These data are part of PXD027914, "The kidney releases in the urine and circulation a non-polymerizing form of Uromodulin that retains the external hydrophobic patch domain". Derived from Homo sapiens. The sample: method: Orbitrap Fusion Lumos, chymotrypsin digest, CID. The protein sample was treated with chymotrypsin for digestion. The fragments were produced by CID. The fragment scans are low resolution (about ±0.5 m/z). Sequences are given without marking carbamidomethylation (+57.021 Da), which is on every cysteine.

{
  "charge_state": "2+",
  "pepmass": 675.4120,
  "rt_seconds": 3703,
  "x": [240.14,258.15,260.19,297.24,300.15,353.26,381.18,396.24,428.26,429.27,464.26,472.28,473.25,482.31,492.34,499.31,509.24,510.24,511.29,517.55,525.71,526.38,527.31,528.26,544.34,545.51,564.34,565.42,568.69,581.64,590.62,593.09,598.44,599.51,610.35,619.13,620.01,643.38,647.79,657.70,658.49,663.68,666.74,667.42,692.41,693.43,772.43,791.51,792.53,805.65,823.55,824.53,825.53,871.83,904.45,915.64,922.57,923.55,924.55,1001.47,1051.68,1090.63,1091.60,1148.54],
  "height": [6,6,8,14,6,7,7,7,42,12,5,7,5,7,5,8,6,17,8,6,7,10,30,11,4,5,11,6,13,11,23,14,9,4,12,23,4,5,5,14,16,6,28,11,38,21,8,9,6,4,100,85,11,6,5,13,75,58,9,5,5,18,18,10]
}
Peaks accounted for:
260.19	y(2)
300.15	b(3)
428.26	y(4) or b(4)
499.31	a(5)
509.24	b(5)-H2O
510.24	b(5)-NH3
527.31	b(5)
528.26	b(5) isotope
590.62	y(11)^2
598.44	y(6)
599.51	y(6) isotope
666.74	parent-H2O^2
791.51	b(8)-H2O
823.55	y(8)
904.45	b(9)-H2O
922.57	y(9)
1090.63	b(11)
Top hit: GLEQVPKGLPAKL
Match confidence: confident
Chemical formula: C62H108N16O17
Bonds covered: 6 of 12